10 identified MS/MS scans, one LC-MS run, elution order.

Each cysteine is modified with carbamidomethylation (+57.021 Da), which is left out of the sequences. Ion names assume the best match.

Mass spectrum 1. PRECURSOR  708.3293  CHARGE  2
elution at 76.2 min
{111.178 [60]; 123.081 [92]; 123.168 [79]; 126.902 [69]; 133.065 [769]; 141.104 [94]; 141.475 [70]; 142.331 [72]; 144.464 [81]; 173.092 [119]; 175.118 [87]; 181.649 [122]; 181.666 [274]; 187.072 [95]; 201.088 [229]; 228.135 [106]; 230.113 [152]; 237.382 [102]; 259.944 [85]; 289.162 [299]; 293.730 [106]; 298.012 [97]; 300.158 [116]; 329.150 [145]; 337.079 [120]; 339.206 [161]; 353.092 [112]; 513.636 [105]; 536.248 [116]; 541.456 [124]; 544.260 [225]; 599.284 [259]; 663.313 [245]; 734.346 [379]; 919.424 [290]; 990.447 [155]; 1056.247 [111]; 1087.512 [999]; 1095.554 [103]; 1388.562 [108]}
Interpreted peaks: {"a2": 173.092, "y1": 175.118, "b2": 201.088, "int AGT": 230.113, "y2": 289.162, "b3": 329.150, "b6-H2O": 536.248, "y11^2": 544.260, "y12-H2O^2": 599.284, "y6": 663.313, "y7": 734.346, "y9": 919.424, "y10": 990.447, "y11": 1087.512}
Suggested sequence: AEQPAGQAGTTDNR [99%]
Backbone bonds with an ion: 8 of 13; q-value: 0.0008; Taxon: Mycobacterium tuberculosis

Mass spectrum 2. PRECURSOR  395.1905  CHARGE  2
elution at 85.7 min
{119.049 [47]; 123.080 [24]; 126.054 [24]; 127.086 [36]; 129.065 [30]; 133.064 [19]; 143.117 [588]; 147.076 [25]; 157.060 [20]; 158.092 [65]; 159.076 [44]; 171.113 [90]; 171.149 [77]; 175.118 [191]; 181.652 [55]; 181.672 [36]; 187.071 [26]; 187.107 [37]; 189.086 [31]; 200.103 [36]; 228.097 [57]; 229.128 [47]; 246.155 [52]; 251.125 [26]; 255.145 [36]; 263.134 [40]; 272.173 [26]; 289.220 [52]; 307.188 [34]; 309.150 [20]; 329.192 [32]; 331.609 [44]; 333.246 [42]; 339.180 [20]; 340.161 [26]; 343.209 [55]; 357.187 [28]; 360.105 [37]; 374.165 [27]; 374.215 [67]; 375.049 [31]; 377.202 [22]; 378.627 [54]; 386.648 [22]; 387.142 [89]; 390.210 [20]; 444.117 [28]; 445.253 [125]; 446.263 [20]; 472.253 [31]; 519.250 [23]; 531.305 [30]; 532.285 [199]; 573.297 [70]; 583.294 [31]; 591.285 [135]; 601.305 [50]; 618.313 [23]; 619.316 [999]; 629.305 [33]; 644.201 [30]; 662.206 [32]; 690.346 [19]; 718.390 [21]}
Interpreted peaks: {"y1-NH3": 158.092, "y1": 175.118, "a2": 189.086, "y2-NH3": 255.145, "y2": 272.173, "y3": 343.209, "y4": 472.253, "y5": 573.297}
Suggested sequence: SETEAPR [90%]
Backbone bonds with an ion: 5 of 6; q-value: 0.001; Taxon: Mycobacterium tuberculosis
Looks chimeric with: AVSSAQAR (2+), giving b2 171.113, y2 246.155, y3 374.215, y4 445.253, y5 532.285, y6 619.316, y7 718.390

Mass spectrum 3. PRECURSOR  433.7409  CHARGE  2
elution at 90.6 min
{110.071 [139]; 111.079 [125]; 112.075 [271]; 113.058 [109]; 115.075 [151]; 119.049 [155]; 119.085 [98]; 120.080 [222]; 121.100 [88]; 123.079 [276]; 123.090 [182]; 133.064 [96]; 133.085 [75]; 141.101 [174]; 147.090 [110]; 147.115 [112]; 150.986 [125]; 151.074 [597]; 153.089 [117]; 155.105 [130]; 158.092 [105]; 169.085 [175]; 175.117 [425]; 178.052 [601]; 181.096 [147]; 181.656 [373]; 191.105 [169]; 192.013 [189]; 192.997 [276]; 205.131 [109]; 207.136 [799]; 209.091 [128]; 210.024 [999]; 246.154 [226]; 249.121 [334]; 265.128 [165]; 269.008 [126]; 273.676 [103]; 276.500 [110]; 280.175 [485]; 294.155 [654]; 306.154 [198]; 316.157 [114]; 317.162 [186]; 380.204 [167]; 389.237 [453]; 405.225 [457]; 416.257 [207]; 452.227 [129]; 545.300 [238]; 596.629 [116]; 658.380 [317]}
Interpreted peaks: {"y1-NH3": 158.092, "y1": 175.117, "a2": 181.096, "b2": 209.091, "y2": 246.154, "y4": 416.257, "y5": 545.300, "y6": 658.380}
Suggested sequence: (-17.03)-QPLEAVAR [90%]
Backbone bonds with an ion: 5 of 7; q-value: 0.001; Taxon: Mycobacterium tuberculosis

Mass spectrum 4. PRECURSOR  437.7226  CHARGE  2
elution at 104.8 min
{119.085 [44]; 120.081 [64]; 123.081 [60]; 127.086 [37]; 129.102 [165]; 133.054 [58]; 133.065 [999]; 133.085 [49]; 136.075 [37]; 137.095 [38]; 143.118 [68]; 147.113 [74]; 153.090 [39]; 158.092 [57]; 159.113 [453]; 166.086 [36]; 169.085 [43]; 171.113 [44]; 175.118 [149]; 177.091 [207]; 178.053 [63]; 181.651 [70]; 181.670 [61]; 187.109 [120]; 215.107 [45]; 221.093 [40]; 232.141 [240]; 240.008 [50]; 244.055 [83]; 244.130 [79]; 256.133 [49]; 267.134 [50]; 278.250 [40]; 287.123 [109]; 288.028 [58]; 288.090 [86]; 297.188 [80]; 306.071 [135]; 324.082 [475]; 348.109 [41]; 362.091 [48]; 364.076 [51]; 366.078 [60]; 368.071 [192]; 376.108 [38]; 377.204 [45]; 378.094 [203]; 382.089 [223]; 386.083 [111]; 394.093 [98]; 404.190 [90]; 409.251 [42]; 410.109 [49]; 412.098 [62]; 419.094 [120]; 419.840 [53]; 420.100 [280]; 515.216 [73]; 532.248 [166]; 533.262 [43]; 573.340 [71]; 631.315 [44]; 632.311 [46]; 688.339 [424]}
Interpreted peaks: {"y1-NH3": 158.092, "a2": 159.113, "y1": 175.118, "b2": 187.109, "y2": 232.141, "b3": 244.130, "y4": 404.190, "y5": 532.248, "y6": 631.315, "y7": 688.339}
Suggested sequence: SVGVQGDGR [99%]
Backbone bonds with an ion: 6 of 8; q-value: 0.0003; Taxon: Mycobacterium tuberculosis

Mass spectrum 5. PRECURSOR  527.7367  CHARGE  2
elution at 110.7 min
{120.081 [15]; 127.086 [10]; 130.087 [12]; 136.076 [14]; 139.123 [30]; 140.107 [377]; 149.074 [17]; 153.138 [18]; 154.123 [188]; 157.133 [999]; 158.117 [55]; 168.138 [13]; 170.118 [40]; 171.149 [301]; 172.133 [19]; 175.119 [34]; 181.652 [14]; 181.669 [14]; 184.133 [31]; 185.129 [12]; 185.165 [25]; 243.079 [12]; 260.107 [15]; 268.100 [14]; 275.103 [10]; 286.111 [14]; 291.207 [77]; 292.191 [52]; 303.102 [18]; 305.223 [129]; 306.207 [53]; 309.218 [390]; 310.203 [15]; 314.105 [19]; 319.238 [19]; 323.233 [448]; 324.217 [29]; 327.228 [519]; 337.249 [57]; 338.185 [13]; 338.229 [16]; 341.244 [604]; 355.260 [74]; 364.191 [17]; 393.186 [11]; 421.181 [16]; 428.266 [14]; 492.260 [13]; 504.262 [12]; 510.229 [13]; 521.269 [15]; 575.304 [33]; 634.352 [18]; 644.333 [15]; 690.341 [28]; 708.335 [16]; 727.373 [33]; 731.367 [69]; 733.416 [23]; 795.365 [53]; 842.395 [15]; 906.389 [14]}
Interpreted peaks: {"y1": 175.119, "b2-NH3": 243.079, "b2": 260.107, "y4": 492.260, "y6-CH4SO": 644.333, "y6": 708.335, "y7-CH4SO": 731.367, "y7": 795.365}
Suggested sequence: MQSTDGM(+15.99)IR [90%]
Backbone bonds with an ion: 4 of 8; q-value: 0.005; Taxon: Mycobacterium tuberculosis

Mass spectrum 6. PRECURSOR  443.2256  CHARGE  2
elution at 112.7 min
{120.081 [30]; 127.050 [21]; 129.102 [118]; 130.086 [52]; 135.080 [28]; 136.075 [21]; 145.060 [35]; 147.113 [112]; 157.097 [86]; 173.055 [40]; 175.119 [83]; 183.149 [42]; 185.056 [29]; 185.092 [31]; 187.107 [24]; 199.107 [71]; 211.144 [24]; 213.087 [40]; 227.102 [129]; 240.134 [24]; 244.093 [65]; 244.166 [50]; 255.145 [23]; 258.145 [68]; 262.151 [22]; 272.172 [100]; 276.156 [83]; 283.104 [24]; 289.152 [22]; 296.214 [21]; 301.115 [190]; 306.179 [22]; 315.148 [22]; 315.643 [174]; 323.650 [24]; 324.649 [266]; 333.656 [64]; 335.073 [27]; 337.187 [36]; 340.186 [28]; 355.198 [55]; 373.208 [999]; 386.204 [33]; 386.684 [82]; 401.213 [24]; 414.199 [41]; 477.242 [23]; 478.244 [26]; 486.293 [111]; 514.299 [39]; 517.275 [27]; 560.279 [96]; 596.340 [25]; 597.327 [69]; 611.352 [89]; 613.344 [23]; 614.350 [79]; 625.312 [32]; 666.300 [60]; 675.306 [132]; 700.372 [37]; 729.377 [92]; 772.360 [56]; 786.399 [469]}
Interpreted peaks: {"y1": 175.119, "a2": 183.149, "b2": 211.144, "y7^2": 386.684, "y5": 560.279, "y6": 675.306, "y7": 772.360}
Suggested sequence: LPDGQAER [90%]
Backbone bonds with an ion: 4 of 7; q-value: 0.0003; Taxon: Mycobacterium tuberculosis
Looks chimeric with: VGDQLPEK (2+), giving y1 147.113, b2 157.097, y2 276.156, y3 373.208, y4 486.293, y5 614.350, y6 729.377, y7 786.399

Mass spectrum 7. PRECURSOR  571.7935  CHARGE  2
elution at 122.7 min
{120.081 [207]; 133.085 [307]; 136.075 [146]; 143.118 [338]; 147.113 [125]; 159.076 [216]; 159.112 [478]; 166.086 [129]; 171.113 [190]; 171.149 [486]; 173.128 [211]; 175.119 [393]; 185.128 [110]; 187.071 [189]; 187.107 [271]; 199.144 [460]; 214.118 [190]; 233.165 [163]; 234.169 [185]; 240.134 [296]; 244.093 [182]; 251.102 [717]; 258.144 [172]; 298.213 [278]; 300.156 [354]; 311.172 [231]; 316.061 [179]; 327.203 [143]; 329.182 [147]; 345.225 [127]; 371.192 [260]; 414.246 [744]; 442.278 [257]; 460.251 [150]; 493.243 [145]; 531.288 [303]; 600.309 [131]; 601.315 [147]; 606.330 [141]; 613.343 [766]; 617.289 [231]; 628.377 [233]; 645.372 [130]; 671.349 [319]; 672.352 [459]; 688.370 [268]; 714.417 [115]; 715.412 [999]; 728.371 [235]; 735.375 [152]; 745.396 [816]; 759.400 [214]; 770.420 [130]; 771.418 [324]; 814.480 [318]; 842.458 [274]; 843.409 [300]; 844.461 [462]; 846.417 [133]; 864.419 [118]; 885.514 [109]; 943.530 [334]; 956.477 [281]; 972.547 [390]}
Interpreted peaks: {"a2": 159.112, "y1": 175.119, "b2": 187.107, "y6": 613.343, "y7": 728.371, "y9": 956.477}
Suggested sequence: SVLDDPAAAQR [99%]
Backbone bonds with an ion: 4 of 10; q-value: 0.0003; Taxon: Mycobacterium tuberculosis
Looks chimeric with: AVSAVSSVPAVR (2+), giving b2 171.113, b3 258.144, b4 329.182, y3 345.225, y4 442.278, y6 628.377, y7 715.412, y8 814.480, y9 885.514, y10 972.547

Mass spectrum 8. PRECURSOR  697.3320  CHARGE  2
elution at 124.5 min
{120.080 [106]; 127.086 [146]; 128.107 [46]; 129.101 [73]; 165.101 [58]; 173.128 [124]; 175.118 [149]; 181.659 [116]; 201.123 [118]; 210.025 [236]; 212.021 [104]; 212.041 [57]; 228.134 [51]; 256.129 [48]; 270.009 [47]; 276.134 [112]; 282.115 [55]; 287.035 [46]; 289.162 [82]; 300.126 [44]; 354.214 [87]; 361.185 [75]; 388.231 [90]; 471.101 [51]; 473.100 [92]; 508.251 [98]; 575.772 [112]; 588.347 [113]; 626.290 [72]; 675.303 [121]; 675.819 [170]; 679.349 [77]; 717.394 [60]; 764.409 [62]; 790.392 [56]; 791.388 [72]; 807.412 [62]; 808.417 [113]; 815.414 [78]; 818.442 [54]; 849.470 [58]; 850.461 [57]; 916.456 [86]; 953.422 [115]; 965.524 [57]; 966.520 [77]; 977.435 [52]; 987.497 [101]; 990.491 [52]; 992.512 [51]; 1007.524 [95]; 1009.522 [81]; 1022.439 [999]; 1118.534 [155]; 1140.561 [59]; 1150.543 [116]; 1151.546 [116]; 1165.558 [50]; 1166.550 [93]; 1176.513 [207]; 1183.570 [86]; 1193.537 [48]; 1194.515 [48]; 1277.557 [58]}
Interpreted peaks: {"immonium F": 120.080, "y1": 175.118, "b2": 276.134, "y2": 289.162, "y7": 815.414, "y8": 916.456, "y9": 987.497, "y10": 1118.534}
Suggested sequence: FQMATGQLNNNR [90%]
Backbone bonds with an ion: 6 of 11; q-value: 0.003; Taxon: Mycobacterium tuberculosis

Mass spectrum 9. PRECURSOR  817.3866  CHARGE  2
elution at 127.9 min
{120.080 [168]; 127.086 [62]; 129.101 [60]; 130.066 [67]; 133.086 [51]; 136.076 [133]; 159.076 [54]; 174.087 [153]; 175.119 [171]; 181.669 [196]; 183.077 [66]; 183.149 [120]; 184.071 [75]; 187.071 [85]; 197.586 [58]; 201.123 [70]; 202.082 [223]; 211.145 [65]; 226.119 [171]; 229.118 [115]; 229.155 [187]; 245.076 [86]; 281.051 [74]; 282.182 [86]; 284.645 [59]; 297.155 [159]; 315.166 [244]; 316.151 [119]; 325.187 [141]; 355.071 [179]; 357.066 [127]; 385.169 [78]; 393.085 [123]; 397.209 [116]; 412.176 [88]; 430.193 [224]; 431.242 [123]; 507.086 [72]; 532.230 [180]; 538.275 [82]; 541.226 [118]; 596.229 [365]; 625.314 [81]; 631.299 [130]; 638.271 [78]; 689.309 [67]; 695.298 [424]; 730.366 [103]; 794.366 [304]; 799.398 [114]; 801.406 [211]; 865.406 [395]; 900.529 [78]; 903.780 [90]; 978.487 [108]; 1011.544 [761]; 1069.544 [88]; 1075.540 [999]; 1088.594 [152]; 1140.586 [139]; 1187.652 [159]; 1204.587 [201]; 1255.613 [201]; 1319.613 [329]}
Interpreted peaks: {"a2": 174.087, "y1": 175.119, "int PI-CO": 183.149, "b2-H2O": 184.071, "int SL": 201.123, "b2": 202.082, "int PI": 211.145, "int LD": 229.118, "int DE": 245.076, "int PIA": 282.182, "b3-H2O": 297.155, "b3": 315.166, "int SLD": 316.151, "b4-H2O": 412.176, "b4": 430.193, "y5-CH4SO": 532.230, "y10^2": 538.275, "b5-H2O": 541.226, "y5": 596.229, "y6-CH4SO": 631.299, "b6-H2O": 638.271, "y6": 695.298, "y7-CH4SO": 730.366, "y7": 794.366, "y8-CH4SO": 801.406, "y8": 865.406, "y9": 978.487, "y10-CH4SO": 1011.544, "y10": 1075.540, "y11-CH4SO": 1140.586, "y11": 1204.587, "y12-CH4SO": 1255.613, "y12": 1319.613}
Suggested sequence: NSLDEPIAVVGM(+15.99)GCR [99%]
Backbone bonds with an ion: 10 of 14; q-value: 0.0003; Taxon: Mycobacterium tuberculosis

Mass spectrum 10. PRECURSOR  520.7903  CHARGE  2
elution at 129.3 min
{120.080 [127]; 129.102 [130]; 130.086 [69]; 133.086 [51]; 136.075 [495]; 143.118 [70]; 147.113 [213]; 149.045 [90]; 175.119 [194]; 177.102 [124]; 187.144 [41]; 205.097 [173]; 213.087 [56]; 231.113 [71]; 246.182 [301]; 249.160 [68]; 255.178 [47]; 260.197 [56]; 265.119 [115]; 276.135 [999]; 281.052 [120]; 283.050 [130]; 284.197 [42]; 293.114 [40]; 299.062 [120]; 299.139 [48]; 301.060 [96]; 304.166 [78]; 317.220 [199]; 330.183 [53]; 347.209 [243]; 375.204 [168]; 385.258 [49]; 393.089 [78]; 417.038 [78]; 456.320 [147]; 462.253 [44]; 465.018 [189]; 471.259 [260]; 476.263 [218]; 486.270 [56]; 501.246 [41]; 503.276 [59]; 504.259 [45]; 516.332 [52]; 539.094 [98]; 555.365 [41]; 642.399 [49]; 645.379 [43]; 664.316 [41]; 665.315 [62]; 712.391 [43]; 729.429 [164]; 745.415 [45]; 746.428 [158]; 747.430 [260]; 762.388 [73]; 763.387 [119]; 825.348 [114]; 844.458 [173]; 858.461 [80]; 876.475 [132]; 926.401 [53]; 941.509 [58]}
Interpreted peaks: {"y1": 175.119, "y3": 385.258, "y9-H2O^2": 462.253, "y9^2": 471.259, "y5": 555.365, "y6": 642.399, "y7": 729.429, "y8": 844.458, "y9": 941.509}
Suggested sequence: VPDSSGLPLR [90%]
Backbone bonds with an ion: 7 of 9; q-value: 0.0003; Taxon: Mycobacterium tuberculosis

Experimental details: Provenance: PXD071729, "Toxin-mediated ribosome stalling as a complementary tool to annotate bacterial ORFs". Origin (species): Mycobacterium tuberculosis H37Rv. Protein digestion was performed with trypsin. Analysis was carried out on Orbitrap Eclipse.